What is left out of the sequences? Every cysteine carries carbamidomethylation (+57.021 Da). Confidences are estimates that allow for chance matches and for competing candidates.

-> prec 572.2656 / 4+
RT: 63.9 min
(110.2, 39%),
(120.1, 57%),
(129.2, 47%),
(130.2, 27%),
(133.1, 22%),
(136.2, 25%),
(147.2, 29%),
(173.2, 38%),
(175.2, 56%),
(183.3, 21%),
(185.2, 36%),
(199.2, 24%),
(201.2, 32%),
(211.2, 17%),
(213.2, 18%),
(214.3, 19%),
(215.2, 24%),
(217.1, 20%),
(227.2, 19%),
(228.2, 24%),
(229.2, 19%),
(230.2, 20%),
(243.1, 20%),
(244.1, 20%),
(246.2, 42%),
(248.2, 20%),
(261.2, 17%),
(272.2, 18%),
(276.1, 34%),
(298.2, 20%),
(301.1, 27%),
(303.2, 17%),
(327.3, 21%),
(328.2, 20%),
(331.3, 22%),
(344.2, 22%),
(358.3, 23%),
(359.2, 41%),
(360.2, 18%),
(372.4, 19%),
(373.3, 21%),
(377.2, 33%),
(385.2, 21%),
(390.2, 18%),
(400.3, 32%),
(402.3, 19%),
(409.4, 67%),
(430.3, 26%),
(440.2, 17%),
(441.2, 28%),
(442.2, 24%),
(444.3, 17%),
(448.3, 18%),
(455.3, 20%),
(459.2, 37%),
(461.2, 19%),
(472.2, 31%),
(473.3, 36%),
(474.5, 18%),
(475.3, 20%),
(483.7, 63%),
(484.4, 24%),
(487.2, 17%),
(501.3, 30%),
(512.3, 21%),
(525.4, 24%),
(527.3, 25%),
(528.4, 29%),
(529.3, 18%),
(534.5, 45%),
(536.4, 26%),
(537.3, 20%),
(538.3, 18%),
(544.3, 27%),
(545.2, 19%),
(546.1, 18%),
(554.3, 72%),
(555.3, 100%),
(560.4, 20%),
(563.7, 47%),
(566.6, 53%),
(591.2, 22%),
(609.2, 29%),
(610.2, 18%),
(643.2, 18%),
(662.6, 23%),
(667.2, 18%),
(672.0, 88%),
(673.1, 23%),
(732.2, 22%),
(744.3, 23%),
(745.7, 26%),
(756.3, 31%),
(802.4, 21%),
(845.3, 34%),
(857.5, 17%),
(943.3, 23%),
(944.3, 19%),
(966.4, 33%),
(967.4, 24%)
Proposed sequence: DGVYHCLVCDTPLFHSHTK
Estimated confidence: 99%
Chemical formula: C100H148N28O30S2
Theoretical neutral mass: 2285.0358 Da
Residues the ladder does not order: D1-G2, Y4-C6, C9-D10, P12-L13
Fragment ions:
110.2,H immonium
120.1,F immonium
136.2,Y immonium
147.2,y1
173.2,b2
230.2,y2-H2O
248.2,y2
272.2,b3
385.2,y3
472.2,y4
534.5,y9++
609.2,y5
672.0,y11++
732.2,b6
756.3,y6
845.3,b7
966.4,y8
967.4,y8 13C

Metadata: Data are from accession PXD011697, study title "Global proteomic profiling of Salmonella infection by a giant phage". The analysed material came from Salmonella phage SPN3US. The sample: material: cells; medium: M9CA medium with glucose. Enzyme used for proteolysis: trypsin. The data come from Orbitrap Fusion Lumos. Low-resolution MS/MS; allow 0.5 m/z on fragment masses.